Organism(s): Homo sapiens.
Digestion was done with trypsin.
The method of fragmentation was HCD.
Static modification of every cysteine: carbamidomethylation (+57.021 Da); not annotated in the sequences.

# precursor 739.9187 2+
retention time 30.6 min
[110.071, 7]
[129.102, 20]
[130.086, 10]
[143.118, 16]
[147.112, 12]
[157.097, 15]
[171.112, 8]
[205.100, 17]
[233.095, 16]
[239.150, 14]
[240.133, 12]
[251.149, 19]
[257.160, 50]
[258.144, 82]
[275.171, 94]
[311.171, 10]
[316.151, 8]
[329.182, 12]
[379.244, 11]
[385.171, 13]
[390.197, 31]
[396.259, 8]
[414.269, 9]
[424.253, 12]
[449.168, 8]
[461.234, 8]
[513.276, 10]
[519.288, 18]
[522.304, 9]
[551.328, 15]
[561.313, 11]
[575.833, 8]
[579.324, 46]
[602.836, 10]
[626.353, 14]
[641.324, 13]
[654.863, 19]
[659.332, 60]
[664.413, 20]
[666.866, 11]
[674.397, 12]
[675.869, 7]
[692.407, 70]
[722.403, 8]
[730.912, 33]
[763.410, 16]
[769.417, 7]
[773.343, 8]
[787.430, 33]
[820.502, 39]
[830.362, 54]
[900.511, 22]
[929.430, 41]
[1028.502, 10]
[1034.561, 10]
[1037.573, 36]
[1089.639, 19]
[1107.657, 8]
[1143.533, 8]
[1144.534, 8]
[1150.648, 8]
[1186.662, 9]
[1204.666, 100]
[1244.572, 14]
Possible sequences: {"GIGTLHLKPTAN(deam)QK": "very high, 99%"}
Chemical formula: C65H111N19O20
Precursor mass error: -1.6 ppm
Intensity explained: 77%
Bonds covered: 11 of 13
Source protein: Nuclear pore complex protein Nup50 (NUP50, Q9UKX7)
Order not fixed by the main ion series: G1-I2, P9-T10
Fragment ions:
[110.071, 7] <imm(H)>
[129.102, 20] <y1-H2O>
[130.086, 10] <y1-NH3>
[143.118, 16] <a2>
[147.112, 12] <y1>
[157.097, 15] <n/a>
[171.112, 8] <b2>
[205.100, 17] <n/a>
[233.095, 16] <n/a>
[239.150, 14] <n/a>
[240.133, 12] <n/a>
[251.149, 19] <LH internal>
[257.160, 50] <y2-H2O>
[258.144, 82] <y2-NH3>
[275.171, 94] <y2>
[311.171, 10] <b4-H2O>
[316.151, 8] <n/a>
[329.182, 12] <b4>
[379.244, 11] <HLK internal>
[385.171, 13] <PTAN(deam) internal>
[390.197, 31] <y3>
[396.259, 8] <n/a>
[414.269, 9] <n/a>
[424.253, 12] <b5-H2O>
[449.168, 8] <n/a>
[461.234, 8] <y4>
[513.276, 10] <n/a>
[519.288, 18] <y9^2>
[522.304, 9] <n/a>
[551.328, 15] <a6>
[561.313, 11] <b6-H2O>
[575.833, 8] <y10^2>
[579.324, 46] <b6>
[602.836, 10] <b12^2>
[626.353, 14] <y11^2>
[641.324, 13] <y6-H2O>
[654.863, 19] <y12^2>
[659.332, 60] <y6>
[664.413, 20] <a7>
[666.866, 11] <b13^2>
[674.397, 12] <b7-H2O>
[675.869, 7] <n/a>
[692.407, 70] <b7>
[722.403, 8] <n/a>
[730.912, 33] <precursor-H2O^2>
[763.410, 16] <n/a>
[769.417, 7] <y7-H2O>
[773.343, 8] <n/a>
[787.430, 33] <y7>
[820.502, 39] <b8>
[830.362, 54] <n/a>
[900.511, 22] <y8>
[929.430, 41] <n/a>
[1028.502, 10] <n/a>
[1034.561, 10] <n/a>
[1037.573, 36] <y9>
[1089.639, 19] <b11>
[1107.657, 8] <n/a>
[1143.533, 8] <n/a>
[1144.534, 8] <n/a>
[1150.648, 8] <y10>
[1186.662, 9] <b12-H2O>
[1204.666, 100] <b12>
[1244.572, 14] <n/a>
Likely co-fragmented peptide: TMTDVVGNPEEER (2+), giving b2 233.10, b4 449.17, y6 773.34, y7 830.36, y8 929.43, y9 1028.50, y11 1244.57